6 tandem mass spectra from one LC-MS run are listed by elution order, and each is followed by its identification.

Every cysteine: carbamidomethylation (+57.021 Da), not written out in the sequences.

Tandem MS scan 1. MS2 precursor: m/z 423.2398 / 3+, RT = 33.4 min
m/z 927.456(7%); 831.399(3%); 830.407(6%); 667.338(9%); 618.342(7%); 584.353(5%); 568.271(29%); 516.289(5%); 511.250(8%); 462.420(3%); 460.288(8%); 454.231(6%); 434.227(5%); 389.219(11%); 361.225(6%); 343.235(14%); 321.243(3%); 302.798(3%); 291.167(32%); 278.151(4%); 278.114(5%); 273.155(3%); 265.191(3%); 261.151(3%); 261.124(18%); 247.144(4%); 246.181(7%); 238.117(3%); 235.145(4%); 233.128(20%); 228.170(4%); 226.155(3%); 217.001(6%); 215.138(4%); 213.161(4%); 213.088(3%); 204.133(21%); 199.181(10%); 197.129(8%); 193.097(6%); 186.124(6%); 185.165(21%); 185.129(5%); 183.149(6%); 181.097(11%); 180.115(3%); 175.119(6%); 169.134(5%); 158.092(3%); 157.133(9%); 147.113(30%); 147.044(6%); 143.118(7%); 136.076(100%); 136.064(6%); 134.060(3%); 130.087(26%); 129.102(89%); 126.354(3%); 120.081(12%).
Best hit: LVKPYVGGYSGK (99%)
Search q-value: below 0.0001; Residues whose order the peaks leave open: L1-V2
Matched peaks: 147.113 y1; 204.133 y2; 291.167 y3; 454.231 y4; 511.250 y5; 568.271 y6; 667.338 y7; 830.407 y8; 927.456 y9; 213.161 b2; 129.102 y1-18; 130.087 y1-17; 186.124 y2-18; 273.155 y3-18; 584.353 b5-17; 185.165 a2; 226.155 internal KP; 228.170 internal VK; 233.128 internal PY-28; 261.124 internal PY; 278.114 internal GGY; 389.219 internal KPY; 136.076 imm Y

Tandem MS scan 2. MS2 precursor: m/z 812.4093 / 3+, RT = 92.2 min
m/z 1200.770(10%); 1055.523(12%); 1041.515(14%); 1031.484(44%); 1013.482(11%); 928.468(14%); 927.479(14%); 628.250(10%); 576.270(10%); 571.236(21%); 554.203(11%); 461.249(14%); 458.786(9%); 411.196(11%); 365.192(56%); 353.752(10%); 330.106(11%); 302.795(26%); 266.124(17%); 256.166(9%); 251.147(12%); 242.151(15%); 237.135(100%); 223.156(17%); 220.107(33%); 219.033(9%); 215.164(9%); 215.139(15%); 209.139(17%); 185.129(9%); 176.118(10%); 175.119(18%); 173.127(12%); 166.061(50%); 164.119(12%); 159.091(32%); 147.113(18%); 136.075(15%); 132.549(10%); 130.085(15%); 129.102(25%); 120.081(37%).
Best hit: VHQLFSQSNIHIPTQEDWQK (90%)
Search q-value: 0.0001; Residues whose order the peaks leave open: V1-H2, L4-S8, I10-I12, P13-E16, W18-Q19
Matched peaks: 147.113 y1; 461.249 y3; 576.270 y4; 1031.484 y8; 237.135 b2; 365.192 b3; 927.479 b8; 1041.515 b9; 129.102 y1-18; 130.085 y1-17; 1013.482 y8-18; 209.139 a2; 242.151 internal QL; 266.124 internal HQ; 571.236 internal PTQED; 120.081 imm F; 159.091 imm W

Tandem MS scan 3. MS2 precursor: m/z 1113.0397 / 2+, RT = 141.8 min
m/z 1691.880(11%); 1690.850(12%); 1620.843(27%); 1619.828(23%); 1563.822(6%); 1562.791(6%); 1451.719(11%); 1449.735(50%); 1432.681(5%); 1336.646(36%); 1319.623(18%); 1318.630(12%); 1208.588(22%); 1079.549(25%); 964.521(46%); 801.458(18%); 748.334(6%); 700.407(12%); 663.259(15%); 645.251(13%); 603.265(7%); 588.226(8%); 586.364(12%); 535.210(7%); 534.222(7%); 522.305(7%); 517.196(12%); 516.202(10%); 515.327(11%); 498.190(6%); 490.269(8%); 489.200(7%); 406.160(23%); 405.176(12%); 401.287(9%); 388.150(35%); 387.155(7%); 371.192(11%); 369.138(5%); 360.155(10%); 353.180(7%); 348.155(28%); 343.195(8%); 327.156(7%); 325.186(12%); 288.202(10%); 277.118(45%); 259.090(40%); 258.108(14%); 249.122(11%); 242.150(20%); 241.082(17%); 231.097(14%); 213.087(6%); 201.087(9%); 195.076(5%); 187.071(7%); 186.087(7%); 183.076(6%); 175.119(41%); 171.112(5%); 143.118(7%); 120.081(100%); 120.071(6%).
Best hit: EEFEAGIIQEDYTNANLIR (99%)
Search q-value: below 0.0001; Residues whose order the peaks leave open: none
Matched peaks: 175.119 y1; 288.202 y2; 401.287 y3; 515.327 y4; 586.364 y5; 700.407 y6; 801.458 y7; 964.521 y8; 1079.549 y9; 1208.588 y10; 1336.646 y11; 1449.735 y12; 1562.791 y13; 1619.828 y14; 1690.850 y15; 259.090 b2; 406.160 b3; 535.210 b4; 663.259 b6; 1318.630 y11-18; 1319.623 y11-17; 1432.681 y12-17; 241.082 b2-18; 388.150 b3-18; 517.196 b4-18; 588.226 b5-18; 645.251 b6-18; 231.097 a2; 143.118 internal GI-28; 171.112 internal GI; 183.076 internal EA-18; 186.087 internal NA; 201.087 internal EA; 242.150 internal IQ; 249.122 internal EF-28; 258.108 internal QE; 277.118 internal EF; 348.155 internal FEA; 353.180 internal IQE-18; 371.192 internal IQE; 405.176 internal FEAG; 120.081 imm F; 1620.843 y14 iso1

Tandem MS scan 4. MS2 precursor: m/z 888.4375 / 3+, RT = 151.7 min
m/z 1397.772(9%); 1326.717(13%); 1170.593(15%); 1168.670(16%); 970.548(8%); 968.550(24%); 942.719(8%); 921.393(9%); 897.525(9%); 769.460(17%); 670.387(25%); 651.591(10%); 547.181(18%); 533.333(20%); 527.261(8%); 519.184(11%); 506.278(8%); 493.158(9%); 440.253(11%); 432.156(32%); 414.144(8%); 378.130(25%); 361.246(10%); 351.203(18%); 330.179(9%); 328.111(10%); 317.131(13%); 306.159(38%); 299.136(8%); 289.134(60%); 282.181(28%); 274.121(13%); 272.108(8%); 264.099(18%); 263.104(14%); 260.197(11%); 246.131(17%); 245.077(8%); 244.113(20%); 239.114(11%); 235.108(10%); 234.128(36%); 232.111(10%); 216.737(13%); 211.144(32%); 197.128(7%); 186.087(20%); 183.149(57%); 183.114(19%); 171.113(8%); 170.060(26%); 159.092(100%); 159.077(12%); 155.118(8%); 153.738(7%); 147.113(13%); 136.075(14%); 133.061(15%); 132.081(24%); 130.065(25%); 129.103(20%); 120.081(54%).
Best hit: WFDDFDETPLASASIAQVHTATLK (90%)
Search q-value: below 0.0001; Residues whose order the peaks leave open: W1-L10, S12-A13, S14-I15, T20-A21
Matched peaks: 147.113 y1; 260.197 y2; 361.246 y3; 533.333 y5; 670.387 y6; 769.460 y7; 897.525 y8; 968.550 y9; 1168.670 y11; 1326.717 y13; 1397.772 y14; 129.103 y1-18; 440.253 y8-18^2; 306.159 a2; 282.181 internal PLA; 378.130 internal FDD; 493.158 internal DDFD; 120.081 imm F; 159.092 imm W

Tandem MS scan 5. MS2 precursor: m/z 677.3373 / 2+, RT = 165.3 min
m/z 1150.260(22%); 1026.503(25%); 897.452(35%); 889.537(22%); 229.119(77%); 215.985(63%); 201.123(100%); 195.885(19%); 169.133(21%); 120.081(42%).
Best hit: DLVEAFFEEVR (90%)
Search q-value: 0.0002; Residues whose order the peaks leave open: D1-L2, A5-R11
Matched peaks: 897.452 y7; 1026.503 y8; 229.119 b2; 201.123 a2; 120.081 imm F

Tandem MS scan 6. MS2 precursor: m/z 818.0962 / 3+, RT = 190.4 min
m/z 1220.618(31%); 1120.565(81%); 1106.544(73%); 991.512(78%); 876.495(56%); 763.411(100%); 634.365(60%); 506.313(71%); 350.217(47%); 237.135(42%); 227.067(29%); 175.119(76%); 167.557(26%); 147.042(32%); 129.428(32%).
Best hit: VHIGLENIDDLIEDLEQAFLR (99%)
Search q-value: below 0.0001; Residues whose order the peaks leave open: V1-H2, G4-N7, E13-E16, A18-L20
Matched peaks: 175.119 y1; 506.313 y4; 634.365 y5; 1120.565 y9; 237.135 b2; 350.217 b3; 763.411 b7; 876.495 b8; 991.512 b9; 1106.544 b10

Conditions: Species in the dataset: Candida albicans and Proteus mirabilis HI4320. The sample: strain: HI4320; medium: KBM cell culture medium; treatment: none (unconditioned medium); time: 5 h. Proteins were proteolysed with trypsin. Data acquired on Q Exactive HF.